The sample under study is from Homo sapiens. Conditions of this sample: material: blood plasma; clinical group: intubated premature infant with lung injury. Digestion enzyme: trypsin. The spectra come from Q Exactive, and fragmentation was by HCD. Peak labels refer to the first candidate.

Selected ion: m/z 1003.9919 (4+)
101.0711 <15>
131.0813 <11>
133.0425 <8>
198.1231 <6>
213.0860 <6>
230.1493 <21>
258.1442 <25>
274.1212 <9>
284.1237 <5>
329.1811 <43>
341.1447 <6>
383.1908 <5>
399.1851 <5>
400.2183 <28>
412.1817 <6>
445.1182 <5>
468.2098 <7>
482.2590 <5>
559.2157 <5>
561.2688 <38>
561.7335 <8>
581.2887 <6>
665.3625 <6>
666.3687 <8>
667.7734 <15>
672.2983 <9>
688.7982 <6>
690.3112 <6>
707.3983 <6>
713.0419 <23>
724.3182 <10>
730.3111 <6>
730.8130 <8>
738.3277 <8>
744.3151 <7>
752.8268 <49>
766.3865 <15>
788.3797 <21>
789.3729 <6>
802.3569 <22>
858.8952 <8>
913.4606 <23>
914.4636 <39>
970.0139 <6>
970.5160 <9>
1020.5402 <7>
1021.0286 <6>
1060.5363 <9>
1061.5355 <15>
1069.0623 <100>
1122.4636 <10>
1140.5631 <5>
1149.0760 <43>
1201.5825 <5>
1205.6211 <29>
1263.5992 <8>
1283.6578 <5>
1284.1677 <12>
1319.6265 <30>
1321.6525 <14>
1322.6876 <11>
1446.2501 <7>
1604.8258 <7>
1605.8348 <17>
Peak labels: 101.0711 imm. Q, 133.0425 imm. C(cam), 213.0860 internal PD, 274.1212 internal C[Carbamidomethyl]L, 284.1237 b3, 341.1447 internal PDAG, 383.1908 internal PDLG, 412.1817 b5, 482.2590 internal PDLGV, 561.7335 b11^2, 667.7734 b13^2, 713.0419 y18^3, 724.3182 b14^2, 752.8268 b15^2, 766.3865 y19^3, 802.3569 b16^2, 858.8952 b17^2, 970.0139 y16^2, 970.5160 y16^2+i, 1020.5402 y17^2, 1060.5363 y18-17^2, 1069.0623 y18^2, 1122.4636 b11, 1140.5631 y19-17^2, 1149.0760 y19^2, 1205.6211 y20^2, 1283.6578 y22^2, 1284.1677 y22^2+i, 1446.2501 y25^2
Ranking:
1) APDAGGC[Carbamidomethyl]LH[Carbamidomethyl]ADPDLGVLC[Carbamidomethyl]PTGC[Carbamidomethyl]QLQEALLQQERPIR (15%)
2) [Carbamidomethyl]-APDAGGC[Carbamidomethyl]LHADPDLGVLC[Carbamidomethyl]PTGC[Carbamidomethyl]QLQEALLQQERPIR (10%)
3) APD[Carbamidomethyl]AGGC[Carbamidomethyl]LHADPDLGVLC[Carbamidomethyl]PTGC[Carbamidomethyl]QLQEALLQQERPIR (5%)
The fragments leave the site open.
Neutral mass: 4011.938 Da